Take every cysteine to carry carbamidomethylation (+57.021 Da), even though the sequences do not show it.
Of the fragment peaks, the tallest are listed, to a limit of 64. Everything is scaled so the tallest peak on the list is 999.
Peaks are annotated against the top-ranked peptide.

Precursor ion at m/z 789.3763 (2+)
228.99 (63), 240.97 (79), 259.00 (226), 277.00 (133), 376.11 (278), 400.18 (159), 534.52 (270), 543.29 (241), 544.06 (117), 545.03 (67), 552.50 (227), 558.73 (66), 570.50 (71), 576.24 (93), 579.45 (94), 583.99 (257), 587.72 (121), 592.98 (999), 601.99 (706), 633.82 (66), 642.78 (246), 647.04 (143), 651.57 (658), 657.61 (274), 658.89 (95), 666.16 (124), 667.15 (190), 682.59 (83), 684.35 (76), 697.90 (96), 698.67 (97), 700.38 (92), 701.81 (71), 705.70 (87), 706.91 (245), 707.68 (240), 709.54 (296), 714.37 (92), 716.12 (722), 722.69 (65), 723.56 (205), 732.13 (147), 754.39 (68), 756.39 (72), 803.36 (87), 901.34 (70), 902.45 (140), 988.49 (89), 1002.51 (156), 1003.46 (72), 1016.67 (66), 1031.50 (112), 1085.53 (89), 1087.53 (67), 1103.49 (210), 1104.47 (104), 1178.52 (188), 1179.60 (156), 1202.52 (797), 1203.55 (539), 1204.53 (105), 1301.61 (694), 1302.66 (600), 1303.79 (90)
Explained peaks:
y(2) +EE 277.00
y(3) +V 376.11
y(5) +TV 576.24
y(10) 1178.52
y(11)²⁺ +N 647.04
y(12)²⁺ +A 682.59
y(13)²⁺ +V 732.13
b(4) 400.18
b(8) 901.34
b(9) +T 1002.51
b(10) +T 1103.49
b(11) +V 1202.52
b(11)²⁺ 601.99
b(12) +V 1301.61
b(12)²⁺ 651.57
b(13)²⁺ +E 716.12
y(2)-H2O 259.00
b(7)-H2O 754.39
b(10)-H2O 1085.53
b(9) M+1 1003.46
b(10) M+1 1104.47
y(10) M+1 1179.60
b(11) M+1 1203.55
b(12) M+1 1302.66
Leading candidate: DVANPKM[Oxidation]ETTVVEE, probability 0.90
Chemical formula: C65H108N16O27S
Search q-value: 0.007
Source protein: Large ribosomal subunit protein eL31 (rpl31, Q9URX6)
Protein positions: 100-113
Species: Schizosaccharomyces pombe
Order not shown by the fragments: P5-E8

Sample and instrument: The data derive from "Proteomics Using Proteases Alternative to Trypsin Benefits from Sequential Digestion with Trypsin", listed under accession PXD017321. Source organism: Schizosaccharomyces pombe OY26. Recorded for this sample: strain: oy26; material: whole cell lysate; extract: in-gel digest with AspN. The peptides result from digestion with Asp-N. The measurements used LTQ Orbitrap Elite as the mass spectrometer and CID for fragmentation. Fragments were measured at unit resolution, so match them within 0.5 m/z.